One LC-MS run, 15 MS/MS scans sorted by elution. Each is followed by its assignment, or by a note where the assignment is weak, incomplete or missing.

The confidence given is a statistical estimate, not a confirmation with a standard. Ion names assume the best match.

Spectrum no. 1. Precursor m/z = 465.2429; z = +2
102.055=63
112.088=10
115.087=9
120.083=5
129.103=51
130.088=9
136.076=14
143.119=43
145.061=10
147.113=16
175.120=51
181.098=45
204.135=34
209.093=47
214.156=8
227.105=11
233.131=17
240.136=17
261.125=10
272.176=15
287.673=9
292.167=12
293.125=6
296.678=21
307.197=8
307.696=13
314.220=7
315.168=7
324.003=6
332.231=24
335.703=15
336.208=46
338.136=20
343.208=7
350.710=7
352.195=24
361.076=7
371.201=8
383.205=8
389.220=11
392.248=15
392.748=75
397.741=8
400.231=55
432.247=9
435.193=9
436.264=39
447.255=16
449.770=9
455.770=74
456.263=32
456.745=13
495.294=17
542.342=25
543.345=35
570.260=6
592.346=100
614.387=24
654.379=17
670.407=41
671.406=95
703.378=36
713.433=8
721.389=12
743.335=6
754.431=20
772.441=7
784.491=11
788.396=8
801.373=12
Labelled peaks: y1+ +K = 147.113 | y2+ +G = 204.135 | y3+ +K = 332.231 | y4+ +Y = 495.294 | y5+ +P = 592.346 | y5++ = 296.678 | y6+ +E = 721.389 | b2+ +[-18.0106]-EP = 209.093 | b3+ +E = 338.136 | b4+ +P = 435.193 | y1-H2O+ = 129.103 | y1-NH3+ = 130.088 | y3-H2O+ = 314.220 | y6-H2O+ = 703.378 | y6-H2O++ = 352.195 | a2+ = 181.098 | int(PYK) = 389.220 | imm(E) = 102.055 | imm(Y) = 136.076
Proposed sequence: [-18.0106]-EPEPYKGK
Confidence: moderate, 65%

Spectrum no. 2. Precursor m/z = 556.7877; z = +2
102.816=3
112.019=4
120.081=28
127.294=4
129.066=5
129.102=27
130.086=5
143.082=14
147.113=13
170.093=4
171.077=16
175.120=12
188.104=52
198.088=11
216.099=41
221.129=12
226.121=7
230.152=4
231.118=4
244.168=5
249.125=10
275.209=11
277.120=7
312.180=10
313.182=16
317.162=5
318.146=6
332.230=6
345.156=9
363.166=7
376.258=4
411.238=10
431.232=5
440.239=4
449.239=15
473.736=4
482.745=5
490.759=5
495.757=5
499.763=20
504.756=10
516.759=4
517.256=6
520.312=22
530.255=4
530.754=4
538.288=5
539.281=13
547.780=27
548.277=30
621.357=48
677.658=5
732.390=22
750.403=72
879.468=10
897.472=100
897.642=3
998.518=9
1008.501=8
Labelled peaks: y1+ +K = 147.113 | y2+ +K = 275.209 | y3+ +T = 376.258 | y5+ +GS = 520.312 | y6+ +T = 621.357 | y7+ +E = 750.403 | y8+ +F = 897.472 | y8++ = 449.239 | y9+ +T = 998.518 | y9++ = 499.763 | b2+ +NT = 216.099 | b3+ +F = 363.166 | y1-H2O+ = 129.102 | y1-NH3+ = 130.086 | y7-H2O+ = 732.390 | y8-H2O+ = 879.468 | y8-H2O++ = 440.239 | y9-H2O++ = 490.759 | b2-H2O+ = 198.088 | b3-H2O+ = 345.156 | a2+ = 188.104 | precursor-H2O++ = 547.780 | precursor-NH3++ = 548.277 | int(TF-CO) = 221.129 | int(TK) = 230.152 | int(TF) = 249.125 | int(FE) = 277.120 | imm(F) = 120.081
Proposed sequence: NTFETGSTKK
Confidence: very strong, 99%
Backbone bonds with an ion: 8 of 9
Termini: one end was not made by the enzyme

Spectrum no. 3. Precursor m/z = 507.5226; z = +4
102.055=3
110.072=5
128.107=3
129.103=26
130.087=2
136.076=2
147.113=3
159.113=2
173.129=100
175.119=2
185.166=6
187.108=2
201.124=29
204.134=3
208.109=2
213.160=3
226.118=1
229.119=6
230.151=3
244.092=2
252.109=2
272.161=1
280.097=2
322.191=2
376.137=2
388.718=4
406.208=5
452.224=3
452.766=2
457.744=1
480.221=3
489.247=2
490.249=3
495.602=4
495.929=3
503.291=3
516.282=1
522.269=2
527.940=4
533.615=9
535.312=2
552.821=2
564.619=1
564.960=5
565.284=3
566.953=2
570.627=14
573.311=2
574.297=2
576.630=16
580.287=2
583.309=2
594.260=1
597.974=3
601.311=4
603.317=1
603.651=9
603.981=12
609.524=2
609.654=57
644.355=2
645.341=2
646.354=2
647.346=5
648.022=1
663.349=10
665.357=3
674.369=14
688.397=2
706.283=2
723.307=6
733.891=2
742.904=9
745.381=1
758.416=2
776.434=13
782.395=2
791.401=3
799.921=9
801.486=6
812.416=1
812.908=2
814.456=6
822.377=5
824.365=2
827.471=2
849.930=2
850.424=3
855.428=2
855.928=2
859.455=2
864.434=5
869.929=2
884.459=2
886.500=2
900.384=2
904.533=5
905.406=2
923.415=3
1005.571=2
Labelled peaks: y1+ +K = 147.113 | y2+ +G = 204.134 | y3+ +W[+15.9949] = 406.208 | y5+ +EK = 663.349 | y6+ +L = 776.434 | y6++ = 388.718 | y7+ +K = 904.533 | y7++ = 452.766 | y8+ +T = 1005.571 | y8++ = 503.291 | y9++ +V = 552.821 | y12++ +GGE = 674.369 | y13++ +H = 742.904 | y13+++ = 495.602 | y14++ +N = 799.921 | y14+++ = 533.615 | y15++ +E = 864.434 | y15+++ = 576.630 | y16+++ +V = 609.654 | y17+++ +L = 647.346 | b2+ +SL = 201.124 | b9+ = 923.415 | y1-H2O+ = 129.103 | y1-NH3+ = 130.087 | y2-NH3+ = 187.108 | y5-H2O+ = 645.341 | y6-H2O+ = 758.416 | y12-H2O++ = 665.357 | y13-H2O++ = 733.891 | y14-NH3++ = 791.401 | y15-H2O++ = 855.428 | y15-NH3++ = 855.928 | b9-H2O+ = 905.406 | a2+ = 173.129 | int(LV-CO) = 185.166 | int(LV) = 213.160 | int(VE) = 229.119 | int(TK) = 230.151 | int(EN) = 244.092 | int(NH) = 252.109 | int(VENH) = 480.221 | imm(E) = 102.055 | imm(H) = 110.072
Proposed sequence: SLVENHGGEVTKLEKW[+15.9949]GK
Confidence: moderate, 75%

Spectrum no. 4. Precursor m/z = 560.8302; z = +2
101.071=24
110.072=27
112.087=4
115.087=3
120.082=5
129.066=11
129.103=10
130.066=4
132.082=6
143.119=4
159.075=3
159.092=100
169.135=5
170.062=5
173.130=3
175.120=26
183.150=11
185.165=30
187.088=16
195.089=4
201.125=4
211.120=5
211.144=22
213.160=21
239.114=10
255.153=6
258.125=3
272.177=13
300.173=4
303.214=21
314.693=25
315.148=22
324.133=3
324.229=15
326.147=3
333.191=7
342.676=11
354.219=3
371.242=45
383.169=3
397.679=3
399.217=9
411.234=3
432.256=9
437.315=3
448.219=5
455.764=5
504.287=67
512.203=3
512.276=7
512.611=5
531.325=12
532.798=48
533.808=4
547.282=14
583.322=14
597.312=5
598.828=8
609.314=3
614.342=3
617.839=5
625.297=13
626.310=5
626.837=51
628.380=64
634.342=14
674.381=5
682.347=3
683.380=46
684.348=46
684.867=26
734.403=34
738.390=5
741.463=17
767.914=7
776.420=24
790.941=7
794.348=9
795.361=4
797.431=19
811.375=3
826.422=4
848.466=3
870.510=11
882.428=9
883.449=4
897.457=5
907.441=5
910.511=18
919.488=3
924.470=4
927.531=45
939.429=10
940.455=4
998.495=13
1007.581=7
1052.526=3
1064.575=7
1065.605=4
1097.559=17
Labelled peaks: y1+ +R = 175.120 | y3+ +AS = 333.191 | y4+ +D = 448.219 | y5+ +V = 547.282 | y6+ +H = 684.348 | y6++ = 342.676 | y7+ +I = 797.431 | y7++ = 399.217 | y8+ +L = 910.511 | y8++ = 455.764 | y9+ +P = 1007.581 | y9++ = 504.287 | b2+ +IP = 211.144 | b3+ +L = 324.229 | b4+ +I = 437.315 | a2+ = 183.150 | imm(H) = 110.072 | imm(R-NH3) = 112.087
Proposed sequence: IPLIHVDASR
Confidence: very strong, 99%
Backbone bonds with an ion: 8 of 9
Termini: one end was not made by the enzyme

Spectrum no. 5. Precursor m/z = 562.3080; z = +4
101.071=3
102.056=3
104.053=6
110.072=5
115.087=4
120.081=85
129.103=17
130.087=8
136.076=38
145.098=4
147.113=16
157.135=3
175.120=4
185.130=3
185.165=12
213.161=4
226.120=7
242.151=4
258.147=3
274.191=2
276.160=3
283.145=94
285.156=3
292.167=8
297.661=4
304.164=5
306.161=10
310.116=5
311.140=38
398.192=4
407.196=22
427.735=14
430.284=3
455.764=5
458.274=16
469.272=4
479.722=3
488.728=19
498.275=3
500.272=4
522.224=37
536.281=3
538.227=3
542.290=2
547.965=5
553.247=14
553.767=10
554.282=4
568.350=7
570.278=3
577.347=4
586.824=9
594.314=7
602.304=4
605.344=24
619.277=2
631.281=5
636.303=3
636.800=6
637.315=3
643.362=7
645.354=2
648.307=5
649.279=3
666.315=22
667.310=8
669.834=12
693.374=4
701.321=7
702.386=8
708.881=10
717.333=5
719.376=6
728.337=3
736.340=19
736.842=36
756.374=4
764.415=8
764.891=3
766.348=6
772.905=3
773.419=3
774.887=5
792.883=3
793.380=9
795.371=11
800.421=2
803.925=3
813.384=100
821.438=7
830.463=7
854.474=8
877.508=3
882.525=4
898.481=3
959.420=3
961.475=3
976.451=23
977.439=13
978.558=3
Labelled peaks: y1+ +K = 147.113 | y5+ = 594.314 | y5++ = 297.661 | y6+ +V = 693.374 | y7+ +A = 764.415 | y8+ +L = 877.508 | y9+ +T = 978.558 | y11++ +GH = 586.824 | y12++ +I = 643.362 | y13++ +M = 708.881 | y14++ +Q = 772.905 | y15++ +P = 821.438 | y15+++ = 547.965 | b4+ = 458.274 | b5+ +F = 605.344 | b6+ +P = 702.386 | b7+ +Q = 830.463 | b8+ +M = 961.475 | y1-H2O+ = 129.103 | y1-NH3+ = 130.087 | a5+ = 577.347 | imm(Q) = 101.071 | imm(M) = 104.053 | imm(H) = 110.072 | imm(F) = 120.081
Proposed sequence: RSTIFPQMIGHTLAVHD[-18.0106]GRK
Confidence: weak, 45%
Lower-ranked matches: RSTIFPQMIGHTIAVHD[-18.0106]GRK [weak, 45%]
The sequence fits with Ile and with Leu.

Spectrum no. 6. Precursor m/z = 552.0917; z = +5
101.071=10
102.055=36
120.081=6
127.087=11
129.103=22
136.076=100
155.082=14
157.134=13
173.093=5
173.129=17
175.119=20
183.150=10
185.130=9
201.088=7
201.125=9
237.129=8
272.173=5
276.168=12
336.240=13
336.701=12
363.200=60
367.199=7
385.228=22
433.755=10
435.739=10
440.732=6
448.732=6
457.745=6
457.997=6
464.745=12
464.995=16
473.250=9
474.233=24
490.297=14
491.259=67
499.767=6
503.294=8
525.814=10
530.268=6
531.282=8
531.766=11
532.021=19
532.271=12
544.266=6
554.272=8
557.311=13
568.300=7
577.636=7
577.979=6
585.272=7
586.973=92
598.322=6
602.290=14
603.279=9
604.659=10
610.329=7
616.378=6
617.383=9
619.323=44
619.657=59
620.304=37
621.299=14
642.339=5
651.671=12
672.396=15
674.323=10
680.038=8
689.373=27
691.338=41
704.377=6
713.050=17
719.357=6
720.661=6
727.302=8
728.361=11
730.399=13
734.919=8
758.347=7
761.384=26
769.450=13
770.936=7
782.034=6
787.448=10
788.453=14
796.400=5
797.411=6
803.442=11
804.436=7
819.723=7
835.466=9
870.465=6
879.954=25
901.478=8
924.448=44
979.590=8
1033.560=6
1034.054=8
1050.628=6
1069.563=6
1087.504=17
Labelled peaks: no assignments
Proposed sequence: no reliable match

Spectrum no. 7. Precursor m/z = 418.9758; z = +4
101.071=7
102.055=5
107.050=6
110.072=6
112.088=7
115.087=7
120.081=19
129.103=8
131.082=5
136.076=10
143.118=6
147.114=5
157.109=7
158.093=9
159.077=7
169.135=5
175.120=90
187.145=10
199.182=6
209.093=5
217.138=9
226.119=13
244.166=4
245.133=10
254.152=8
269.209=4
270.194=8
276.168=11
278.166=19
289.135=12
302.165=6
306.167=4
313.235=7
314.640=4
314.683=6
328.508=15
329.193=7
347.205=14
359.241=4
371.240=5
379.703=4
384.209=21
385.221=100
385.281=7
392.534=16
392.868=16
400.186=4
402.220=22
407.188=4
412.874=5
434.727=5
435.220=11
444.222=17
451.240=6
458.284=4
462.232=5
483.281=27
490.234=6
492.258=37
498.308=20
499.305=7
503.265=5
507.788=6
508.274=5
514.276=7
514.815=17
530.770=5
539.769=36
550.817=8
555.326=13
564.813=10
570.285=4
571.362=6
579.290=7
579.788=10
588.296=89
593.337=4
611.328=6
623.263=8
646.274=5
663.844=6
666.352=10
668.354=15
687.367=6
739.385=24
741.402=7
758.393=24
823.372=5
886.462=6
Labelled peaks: y1+ +R = 175.120 | y2+ +T = 276.168 | y3+ +A = 347.205 | y4+ +D = 462.232 | y8++ = 490.234 | y9++ +V = 539.769 | y10++ +P = 588.296 | y10+++ = 392.534 | b2+ +RL = 270.194 | b3+ +D = 385.221 | b4+ +L = 498.308 | b8++ = 483.281 | b9++ +Y = 564.813 | b11++ +T[-18.0106]D = 663.844 | y1-H2O+ = 157.109 | y1-NH3+ = 158.093 | y3-H2O+ = 329.193 | y4-H2O+ = 444.222 | y10-H2O++ = 579.290 | y10-NH3++ = 579.788 | imm(R-NH3) = 112.088 | imm(Y) = 136.076 | y10+++ isotope = 392.868
Proposed sequence: RLDLPVRDYT[-18.0106]DATR
Confidence: weak, 50%
Lower-ranked matches: RLDLPVRDYTD[-18.0106]ATR [weak, 40%]
The site of the modification is ambiguous.

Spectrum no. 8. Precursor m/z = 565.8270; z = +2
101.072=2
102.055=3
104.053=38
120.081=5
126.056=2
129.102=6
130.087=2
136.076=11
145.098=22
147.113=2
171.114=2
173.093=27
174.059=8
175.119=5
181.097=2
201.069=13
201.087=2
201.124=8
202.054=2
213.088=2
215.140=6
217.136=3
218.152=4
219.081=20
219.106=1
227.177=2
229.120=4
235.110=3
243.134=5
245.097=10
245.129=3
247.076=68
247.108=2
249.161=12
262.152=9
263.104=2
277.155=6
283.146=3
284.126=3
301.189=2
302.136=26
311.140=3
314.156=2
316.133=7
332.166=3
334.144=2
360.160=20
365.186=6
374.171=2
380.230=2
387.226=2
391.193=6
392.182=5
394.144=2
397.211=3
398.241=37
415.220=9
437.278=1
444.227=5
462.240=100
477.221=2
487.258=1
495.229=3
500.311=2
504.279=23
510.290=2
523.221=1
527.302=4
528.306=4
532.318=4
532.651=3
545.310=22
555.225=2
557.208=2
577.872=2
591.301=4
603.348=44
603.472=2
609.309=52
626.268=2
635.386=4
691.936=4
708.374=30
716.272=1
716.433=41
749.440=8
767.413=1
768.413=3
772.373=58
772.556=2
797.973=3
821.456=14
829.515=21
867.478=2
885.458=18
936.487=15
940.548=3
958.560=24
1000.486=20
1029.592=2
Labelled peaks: y1+ +R = 175.119 | y2+ +S = 262.152 | y3+ +E = 391.193 | y4+ +L = 504.279 | y5+ +V = 603.348 | y6+ +L = 716.433 | y7+ +L = 829.515 | y8+ +E = 958.560 | y9+ +A = 1029.592 | b2+ +TA = 173.093 | b3+ +E = 302.136 | b4+ +L = 415.220 | b5+ +L = 528.306 | y2-NH3+ = 245.129 | y3-NH3+ = 374.171 | y8-H2O+ = 940.548 | b3-H2O+ = 284.126 | b4-H2O+ = 397.211 | b5-H2O+ = 510.290 | a2+ = 145.098 | a4+ = 387.226 | a5+ = 500.311 | imm(E) = 102.055
Proposed sequence: TAELLVLESR
Confidence: very strong, 99%
Backbone bonds with an ion: 9 of 9
Termini: one end was not made by the enzyme

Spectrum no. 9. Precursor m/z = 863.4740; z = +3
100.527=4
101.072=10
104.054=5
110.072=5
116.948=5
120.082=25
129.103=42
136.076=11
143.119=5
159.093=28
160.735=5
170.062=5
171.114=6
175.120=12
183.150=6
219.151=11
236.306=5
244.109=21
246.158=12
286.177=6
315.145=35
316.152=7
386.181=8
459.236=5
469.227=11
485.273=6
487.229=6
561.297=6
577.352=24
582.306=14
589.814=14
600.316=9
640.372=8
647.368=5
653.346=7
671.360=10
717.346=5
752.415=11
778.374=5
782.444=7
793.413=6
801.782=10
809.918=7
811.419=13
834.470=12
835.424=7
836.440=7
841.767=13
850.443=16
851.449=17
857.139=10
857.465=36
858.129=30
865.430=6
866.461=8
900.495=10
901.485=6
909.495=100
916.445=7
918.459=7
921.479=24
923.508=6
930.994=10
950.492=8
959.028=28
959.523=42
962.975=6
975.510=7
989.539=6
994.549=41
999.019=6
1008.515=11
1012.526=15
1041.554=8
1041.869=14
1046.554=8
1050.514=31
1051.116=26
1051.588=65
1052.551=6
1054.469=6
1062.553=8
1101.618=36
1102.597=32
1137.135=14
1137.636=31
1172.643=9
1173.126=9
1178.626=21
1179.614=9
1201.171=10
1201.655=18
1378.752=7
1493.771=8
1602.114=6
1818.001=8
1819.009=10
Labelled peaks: y1+ +R = 175.120 | y5+ = 577.352 | y7+ +TD = 793.413 | y8+ +G = 850.443 | y9+ +A = 921.479 | y10+ +E = 1050.514 | y11+ +K = 1178.626 | y11++ = 589.814 | y13+ +TV = 1378.752 | y14+ +D = 1493.771 | y15++ +K = 811.419 | y17+ +PV = 1818.001 | y17++ = 909.495 | y18++ +V = 959.028 | y19++ +A = 994.549 | y21++ +TL = 1101.618 | y22++ +A = 1137.135 | y23++ +A = 1172.643 | y24++ +G = 1201.171 | b2+ +WG = 244.109 | b3+ +A = 315.145 | b4+ +A = 386.181 | b5+ +T = 487.229 | b6+ +L = 600.316 | b7+ +A = 671.360 | y17-H2O++ = 900.495 | b5-H2O+ = 469.227 | b6-H2O+ = 582.306 | b7-H2O+ = 653.346 | b8-H2O+ = 752.415 | a5+ = 459.236 | precursor-H2O+++ = 857.139 | precursor-NH3+++ = 857.465 | int(AV-CO) = 143.119 | int(AV) = 171.114 | int(ATL) = 286.177 | int(DTV) = 316.152 | int(PVKDTV) = 640.372 | imm(F) = 120.082 | imm(W) = 159.093 | y8+ isotope = 851.449 | y18++ isotope = 959.523 | y22++ isotope = 1137.636 | y17+ isotope = 1819.009
Proposed sequence: WGAATLAVPVKDTVKEAGTDGFVVR picked at isotope +1
Confidence: very strong, 99%
Backbone bonds with an ion: 18 of 24

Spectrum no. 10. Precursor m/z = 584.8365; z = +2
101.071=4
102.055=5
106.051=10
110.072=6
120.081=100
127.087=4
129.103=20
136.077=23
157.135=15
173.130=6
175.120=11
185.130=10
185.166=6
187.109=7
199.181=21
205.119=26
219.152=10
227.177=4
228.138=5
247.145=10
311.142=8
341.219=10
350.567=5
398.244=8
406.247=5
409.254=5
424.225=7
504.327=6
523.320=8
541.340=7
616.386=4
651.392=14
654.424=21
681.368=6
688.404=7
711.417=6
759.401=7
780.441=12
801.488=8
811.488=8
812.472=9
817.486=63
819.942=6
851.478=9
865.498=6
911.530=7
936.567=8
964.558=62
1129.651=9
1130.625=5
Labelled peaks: y1+ +S = 106.051 | y2+ +V = 205.119 | b2+ +AL = 185.130 | b5+ +EKV = 541.340 | b6+ +L = 654.424 | b7+ +Y = 817.486 | b8+ +F = 964.558 | y2-H2O+ = 187.109 | a2+ = 157.135 | a8+ = 936.567 | int(FV-CO) = 219.152 | int(FV) = 247.145 | int(YF) = 311.142 | int(LYF) = 424.225 | imm(E) = 102.055 | imm(F) = 120.081 | imm(Y) = 136.077
Proposed sequence: ALEKVLYFVS
Confidence: very strong, 99%
Backbone bonds with an ion: 6 of 9
Termini: one end was not made by the enzyme

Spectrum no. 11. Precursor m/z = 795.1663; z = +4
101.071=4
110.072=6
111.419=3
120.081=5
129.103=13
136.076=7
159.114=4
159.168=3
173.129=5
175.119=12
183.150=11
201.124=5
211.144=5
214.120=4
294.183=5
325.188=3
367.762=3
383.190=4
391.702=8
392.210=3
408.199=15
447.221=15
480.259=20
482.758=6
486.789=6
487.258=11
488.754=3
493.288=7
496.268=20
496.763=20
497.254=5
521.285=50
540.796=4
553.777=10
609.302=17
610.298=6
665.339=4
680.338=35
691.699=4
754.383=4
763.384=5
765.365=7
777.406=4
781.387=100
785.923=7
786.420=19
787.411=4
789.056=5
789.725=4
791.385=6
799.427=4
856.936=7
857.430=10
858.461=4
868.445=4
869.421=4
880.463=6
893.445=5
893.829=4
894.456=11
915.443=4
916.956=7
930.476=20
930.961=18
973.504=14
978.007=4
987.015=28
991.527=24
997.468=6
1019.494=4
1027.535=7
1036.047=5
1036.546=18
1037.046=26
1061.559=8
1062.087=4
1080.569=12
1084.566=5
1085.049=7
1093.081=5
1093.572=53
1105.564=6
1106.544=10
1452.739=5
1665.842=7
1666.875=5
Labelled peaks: y1+ +R = 175.119 | y4+ +SFA = 480.259 | y5+ +E = 609.302 | y6+ +A = 680.338 | y7+ +T = 781.387 | y9+ +PL = 991.527 | y9++ = 496.268 | y10+ +N = 1105.564 | y19++ = 1036.047 | y20++ +N = 1093.081 | b4+ = 408.199 | b5+ +I = 521.285 | b7+ +PM[+15.9949] = 765.365 | b7++ = 383.190 | b8+ +Q = 893.445 | b8++ = 447.221 | b10+ +VN = 1106.544 | b10++ = 553.777 | b16++ = 856.936 | b17++ +F = 930.476 | b18++ +I = 987.015 | b19++ +V = 1036.546 | b20++ +N = 1093.572 | b22+++ +PL = 799.427 | y7-H2O+ = 763.384 | y9-H2O+ = 973.504 | y9-H2O++ = 487.258 | b15-H2O++ = 791.385 | b18-H2O++ = 978.007 | b19-H2O++ = 1027.535 | b20-H2O++ = 1084.566 | b20-NH3++ = 1085.049 | a5+ = 493.288 | int(IP-CO) = 183.150 | int(IP) = 211.144 | int(VN) = 214.120 | int(NPL) = 325.188 | imm(Q) = 101.071 | imm(H) = 110.072 | imm(F) = 120.081 | b8+ isotope = 894.456 | b19++ isotope = 1037.046
Proposed sequence: AAQHIPM[+15.9949]QVNPATSHLFIVNPLTAESFAR picked at isotope +1
Confidence: strong, 90%
Lower-ranked matches: AAQHIP[+15.9949]MQVNPATSHLFIVNPLTAESFAR picked at isotope +1 [very weak, 10%]
The site of the modification is ambiguous.
Backbone bonds with an ion: 16 of 28

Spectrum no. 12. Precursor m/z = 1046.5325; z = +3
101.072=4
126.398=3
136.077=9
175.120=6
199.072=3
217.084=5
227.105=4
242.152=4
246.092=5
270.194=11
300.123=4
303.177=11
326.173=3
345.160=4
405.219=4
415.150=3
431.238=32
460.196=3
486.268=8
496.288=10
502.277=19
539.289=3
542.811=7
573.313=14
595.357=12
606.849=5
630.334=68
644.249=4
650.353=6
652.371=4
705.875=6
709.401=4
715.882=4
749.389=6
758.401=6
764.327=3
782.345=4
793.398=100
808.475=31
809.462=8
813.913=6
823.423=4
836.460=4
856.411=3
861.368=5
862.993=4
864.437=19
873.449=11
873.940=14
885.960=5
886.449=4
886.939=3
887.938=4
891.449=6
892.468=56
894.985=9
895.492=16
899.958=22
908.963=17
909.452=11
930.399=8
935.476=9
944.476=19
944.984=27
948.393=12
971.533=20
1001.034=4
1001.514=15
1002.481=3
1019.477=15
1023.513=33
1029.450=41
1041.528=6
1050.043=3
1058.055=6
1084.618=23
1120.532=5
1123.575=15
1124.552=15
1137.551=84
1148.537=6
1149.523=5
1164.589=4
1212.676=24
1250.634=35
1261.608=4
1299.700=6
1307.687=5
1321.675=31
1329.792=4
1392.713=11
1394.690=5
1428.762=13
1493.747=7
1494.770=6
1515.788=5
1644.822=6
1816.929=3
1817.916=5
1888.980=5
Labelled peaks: no assignments
Proposed sequence: unidentified

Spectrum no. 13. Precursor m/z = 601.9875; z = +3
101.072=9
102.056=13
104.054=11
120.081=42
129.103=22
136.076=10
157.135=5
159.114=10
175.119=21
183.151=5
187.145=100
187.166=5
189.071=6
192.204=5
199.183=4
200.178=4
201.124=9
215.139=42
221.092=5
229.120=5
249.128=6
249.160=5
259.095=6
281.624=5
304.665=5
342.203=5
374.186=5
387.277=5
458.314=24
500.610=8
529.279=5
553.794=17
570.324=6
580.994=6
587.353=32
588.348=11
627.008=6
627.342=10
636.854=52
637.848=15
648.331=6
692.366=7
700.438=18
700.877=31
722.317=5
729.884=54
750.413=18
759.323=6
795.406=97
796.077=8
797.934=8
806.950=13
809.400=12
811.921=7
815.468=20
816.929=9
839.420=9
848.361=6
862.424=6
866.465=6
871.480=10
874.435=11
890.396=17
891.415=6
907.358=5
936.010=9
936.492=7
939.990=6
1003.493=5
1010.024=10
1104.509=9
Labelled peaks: y1+ +R = 175.119 | y3+ +LV = 387.277 | y4+ +A = 458.314 | y5+ +E = 587.353 | y6+ +L = 700.438 | y7+ +D = 815.468 | y14++ = 729.884 | y15++ +M = 795.406 | b2+ +TL = 215.139 | b7+ = 722.317 | b9+ +PA = 890.396 | b11+ +VD = 1104.509 | y5-NH3+ = 570.324 | y13-H2O++ = 692.366 | a2+ = 187.145 | int(MG) = 189.071 | int(DL-CO) = 201.124 | int(DL) = 229.120 | imm(E) = 102.056 | imm(M) = 104.054
Proposed sequence: TLMGEPAPAVDLEALVR and a sodium ion in place of a proton (+21.982 Da), position not fixed by the fragments
Confidence: strong, 90%

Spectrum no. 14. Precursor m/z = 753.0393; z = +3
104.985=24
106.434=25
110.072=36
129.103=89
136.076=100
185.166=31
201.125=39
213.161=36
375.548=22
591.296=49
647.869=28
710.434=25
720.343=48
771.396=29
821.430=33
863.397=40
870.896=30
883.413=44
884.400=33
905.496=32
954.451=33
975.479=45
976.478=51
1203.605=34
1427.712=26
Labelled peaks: y5+ = 591.296 | y6+ +E = 720.343 | y7+ +Y = 883.413 | y8+ +A = 954.451 | b2+ +IV = 213.161 | b9+ = 975.479 | b11+ +ID = 1203.605 | y1-H2O+ = 129.103 | a2+ = 185.166 | imm(Y) = 136.076 | b9+ isotope = 976.478
Proposed sequence: IVGGQEDYIIDVAYEMAQNK picked at isotope +1
Confidence: strong, 90%
Backbone bonds with an ion: 7 of 19

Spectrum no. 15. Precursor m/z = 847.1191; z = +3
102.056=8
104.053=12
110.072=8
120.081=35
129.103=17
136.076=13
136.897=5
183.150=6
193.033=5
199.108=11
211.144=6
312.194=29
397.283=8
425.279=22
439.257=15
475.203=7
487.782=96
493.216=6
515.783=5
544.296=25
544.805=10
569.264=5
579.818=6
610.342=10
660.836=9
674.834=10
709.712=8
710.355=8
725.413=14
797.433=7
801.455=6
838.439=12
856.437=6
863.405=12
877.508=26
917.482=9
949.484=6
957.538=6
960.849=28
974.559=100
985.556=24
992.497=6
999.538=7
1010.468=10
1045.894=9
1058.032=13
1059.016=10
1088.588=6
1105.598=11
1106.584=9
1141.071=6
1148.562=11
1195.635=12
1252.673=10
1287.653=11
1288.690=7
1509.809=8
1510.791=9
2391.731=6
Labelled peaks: y6+ = 610.342 | y9+ +PGI = 877.508 | y9++ = 439.257 | y10+ +P = 974.559 | y10++ = 487.782 | y11+ +M = 1105.598 | y12+ +F = 1252.673 | y20++ = 1058.032 | b2+ +TP = 199.108 | b3+ +L = 312.194 | b4+ +L = 425.279 | b8+ = 917.482 | b12+ = 1287.653 | y10-NH3+ = 957.538 | y11-NH3+ = 1088.588 | a4+ = 397.283 | int(PL-CO) = 183.150 | int(PL) = 211.144 | int(PMYT) = 493.216 | imm(E) = 102.056 | imm(M) = 104.053 | imm(H) = 110.072 | imm(F) = 120.081 | imm(Y) = 136.076
Proposed sequence: TPLLPMYTLGAEFMPPGIHAGGLR
Confidence: strong, 90%
Backbone bonds with an ion: 9 of 23
Termini: one end was not made by the enzyme

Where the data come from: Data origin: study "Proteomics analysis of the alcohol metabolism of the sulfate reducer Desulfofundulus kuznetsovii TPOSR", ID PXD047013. Sample: Desulfofundulus sp. TPOSR. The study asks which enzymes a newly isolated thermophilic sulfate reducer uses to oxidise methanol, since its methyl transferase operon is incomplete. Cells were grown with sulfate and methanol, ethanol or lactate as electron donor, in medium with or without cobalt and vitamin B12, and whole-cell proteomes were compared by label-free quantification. The sample: strain: TPOSR (DSM 110707); genome: GCF_011393055.1; material: cells; treatment: lactate (20 mM) as electron donor; time: mid-exponential phase. Proteolysis: trypsin. Instrument: Orbitrap Exploris 480, HCD.